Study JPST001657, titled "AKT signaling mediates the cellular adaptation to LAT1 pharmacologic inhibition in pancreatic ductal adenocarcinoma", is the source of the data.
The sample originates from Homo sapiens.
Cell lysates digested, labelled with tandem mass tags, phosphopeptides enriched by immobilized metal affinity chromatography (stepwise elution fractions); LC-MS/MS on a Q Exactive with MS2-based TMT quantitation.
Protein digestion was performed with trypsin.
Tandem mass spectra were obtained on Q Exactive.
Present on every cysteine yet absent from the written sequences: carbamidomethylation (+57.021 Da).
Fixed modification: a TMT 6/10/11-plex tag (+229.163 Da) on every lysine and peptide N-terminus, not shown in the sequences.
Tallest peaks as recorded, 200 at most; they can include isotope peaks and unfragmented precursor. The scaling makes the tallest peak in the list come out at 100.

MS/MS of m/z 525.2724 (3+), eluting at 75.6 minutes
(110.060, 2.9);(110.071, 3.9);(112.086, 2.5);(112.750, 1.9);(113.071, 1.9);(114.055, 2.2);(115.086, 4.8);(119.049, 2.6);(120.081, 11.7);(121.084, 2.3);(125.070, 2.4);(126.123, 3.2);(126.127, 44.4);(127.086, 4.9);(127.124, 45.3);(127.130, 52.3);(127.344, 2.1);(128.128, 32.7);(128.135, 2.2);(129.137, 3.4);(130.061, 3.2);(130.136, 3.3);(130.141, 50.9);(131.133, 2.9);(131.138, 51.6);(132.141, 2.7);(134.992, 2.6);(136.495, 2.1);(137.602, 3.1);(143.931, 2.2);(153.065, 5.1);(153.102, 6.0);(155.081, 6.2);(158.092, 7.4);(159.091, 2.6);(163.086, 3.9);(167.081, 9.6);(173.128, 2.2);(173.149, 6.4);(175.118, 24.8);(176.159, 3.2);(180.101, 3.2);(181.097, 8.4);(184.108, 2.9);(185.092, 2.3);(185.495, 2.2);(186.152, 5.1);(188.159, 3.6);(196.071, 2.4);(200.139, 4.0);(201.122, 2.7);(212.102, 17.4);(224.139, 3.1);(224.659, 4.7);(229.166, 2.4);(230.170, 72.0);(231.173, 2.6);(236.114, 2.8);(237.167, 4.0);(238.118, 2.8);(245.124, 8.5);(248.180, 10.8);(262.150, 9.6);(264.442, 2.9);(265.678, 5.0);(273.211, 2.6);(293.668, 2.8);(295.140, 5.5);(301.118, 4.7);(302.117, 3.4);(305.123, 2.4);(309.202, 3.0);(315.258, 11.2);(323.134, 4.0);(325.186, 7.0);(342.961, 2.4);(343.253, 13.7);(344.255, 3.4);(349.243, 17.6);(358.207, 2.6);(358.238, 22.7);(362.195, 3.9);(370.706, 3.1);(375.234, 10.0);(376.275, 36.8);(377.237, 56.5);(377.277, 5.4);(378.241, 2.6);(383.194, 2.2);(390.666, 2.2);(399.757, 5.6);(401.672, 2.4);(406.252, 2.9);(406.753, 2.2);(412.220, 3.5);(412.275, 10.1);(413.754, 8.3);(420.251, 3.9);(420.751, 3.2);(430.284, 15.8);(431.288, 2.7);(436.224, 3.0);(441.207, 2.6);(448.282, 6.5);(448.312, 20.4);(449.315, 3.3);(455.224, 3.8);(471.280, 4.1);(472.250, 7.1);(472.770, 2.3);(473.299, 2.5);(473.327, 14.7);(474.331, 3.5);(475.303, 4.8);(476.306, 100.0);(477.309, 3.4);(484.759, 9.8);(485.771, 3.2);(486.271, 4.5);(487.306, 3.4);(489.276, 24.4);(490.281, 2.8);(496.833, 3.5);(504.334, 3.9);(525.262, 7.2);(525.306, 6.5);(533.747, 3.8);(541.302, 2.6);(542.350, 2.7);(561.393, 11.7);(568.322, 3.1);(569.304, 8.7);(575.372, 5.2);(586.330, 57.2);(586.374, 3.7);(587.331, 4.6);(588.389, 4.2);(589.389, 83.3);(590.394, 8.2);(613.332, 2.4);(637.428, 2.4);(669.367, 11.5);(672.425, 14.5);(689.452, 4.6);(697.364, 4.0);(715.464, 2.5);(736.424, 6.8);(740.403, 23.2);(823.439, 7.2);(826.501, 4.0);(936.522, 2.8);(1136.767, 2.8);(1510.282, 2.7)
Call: FVLM(ox)AT(ph)PNLSR (prob. 0.99)
Error: +1.0 ppm
Backbone bonds with an ion: 9 of 10
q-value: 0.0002
Taxon: Homo sapiens
Order not shown by the fragments: A5-T6
Annotated peaks:
y1: 175.12
y2: 262.15
y3: 375.23
y4: 489.28
y5: 586.33
y5^2: 293.67
b1: 377.24
b2: 476.31
b3: 589.39
b4: 736.42
y1-NH3: 158.09
y2-NH3: 245.12
y3-NH3: 358.21
y4-NH3: 472.25
y5-H2O: 568.32
y5-NH3: 569.30
y6-H3PO4: 669.37
y7-H3PO4: 740.40
y7-H3PO4^2: 370.71
b4-CH4SO: 672.43
a1: 349.24
a2: 448.31
a3: 561.39
int LS-CO: 173.13
int PN-CO: 184.11
int LS: 201.12
int PN: 212.10
int PNL: 325.19
int PNLS: 412.22
R-NH3 immonium: 112.09
F immonium: 120.08
intact tag: 230.17
reporter: 126.12
reporter: 126.13
reporter: 127.12
reporter: 127.13
reporter: 128.13
reporter: 128.14
reporter: 129.14
reporter: 130.14
reporter: 130.14
reporter: 131.13
reporter: 131.14
F immonium 13C: 121.08
reporter 13C: 132.14
intact tag 13C: 231.17
b1 13C: 378.24
a2 13C: 449.32
b2 13C: 477.31
y4 13C: 490.28
y5 13C: 587.33
b3 13C: 590.39